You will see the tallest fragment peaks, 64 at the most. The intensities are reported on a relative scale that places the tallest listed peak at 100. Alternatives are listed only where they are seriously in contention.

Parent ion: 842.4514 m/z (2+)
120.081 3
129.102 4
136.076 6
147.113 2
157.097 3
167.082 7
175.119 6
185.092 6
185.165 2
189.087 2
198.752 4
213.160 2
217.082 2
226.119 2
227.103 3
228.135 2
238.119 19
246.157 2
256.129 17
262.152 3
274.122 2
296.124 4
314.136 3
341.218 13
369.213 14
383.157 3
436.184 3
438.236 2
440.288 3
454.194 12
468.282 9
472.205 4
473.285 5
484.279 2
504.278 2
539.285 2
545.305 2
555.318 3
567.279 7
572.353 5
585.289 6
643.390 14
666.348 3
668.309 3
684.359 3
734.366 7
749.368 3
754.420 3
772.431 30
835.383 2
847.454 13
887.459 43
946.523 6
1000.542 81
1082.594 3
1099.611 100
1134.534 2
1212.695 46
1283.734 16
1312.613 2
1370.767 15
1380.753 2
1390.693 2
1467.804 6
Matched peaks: 175.119 (y1 +R), 246.157 (y2 +A), 473.285 (y4 +NL), 572.353 (y5 +V), 643.390 (y6 +A), 772.431 (y7 +E), 887.459 (y8 +D), 1000.542 (y9 +I), 1099.611 (y10 +V), 1212.695 (y11 +I), 1283.734 (y12 +A), 1370.767 (y13 +S), 217.082 (b2 +DT), 314.136 (b3 +P), 472.205 (b5 +SA), 585.289 (b6 +I), 684.359 (b7 +V), 754.420 (y7-H2O), 1082.594 (y10-NH3), 296.124 (b3-H2O), 383.157 (b4-H2O), 454.194 (b5-H2O), 567.279 (b6-H2O), 666.348 (b7-H2O), 189.087 (a2), 157.097 (internal PS-CO), 167.082 (internal PS-H2O), 185.092 (internal PS), 185.165 (internal IV-CO), 213.160 (internal IV), 228.135 (internal NL), 238.119 (internal PSA-H2O), 256.129 (internal PSA), 369.213 (internal PSAI), 468.282 (internal PSAIV)
Suggested sequence: DTPSAIVIDEAVNLAR
Certainty: very high
Other possibilities: none found
Modifications: none
Molecular formula: C72H122N20O26
Monoisotopic mass: 1682.8839 Da
Share of listed intensity explained: 82%
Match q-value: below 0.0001
Source protein: Transcription antitermination protein NusB (nusB, A0A0B7GU81)
Location: 99-114
Precursor neutral mass: 1682.888 Da

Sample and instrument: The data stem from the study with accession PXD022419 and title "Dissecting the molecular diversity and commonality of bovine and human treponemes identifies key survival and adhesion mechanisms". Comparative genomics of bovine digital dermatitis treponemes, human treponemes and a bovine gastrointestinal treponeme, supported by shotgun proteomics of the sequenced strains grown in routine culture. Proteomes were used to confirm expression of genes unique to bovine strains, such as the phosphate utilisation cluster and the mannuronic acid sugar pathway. Conditions of this sample: organism: Treponema phagedenis; material: cell pellet. The protease used was trypsin. Analysis was carried out on Q Exactive.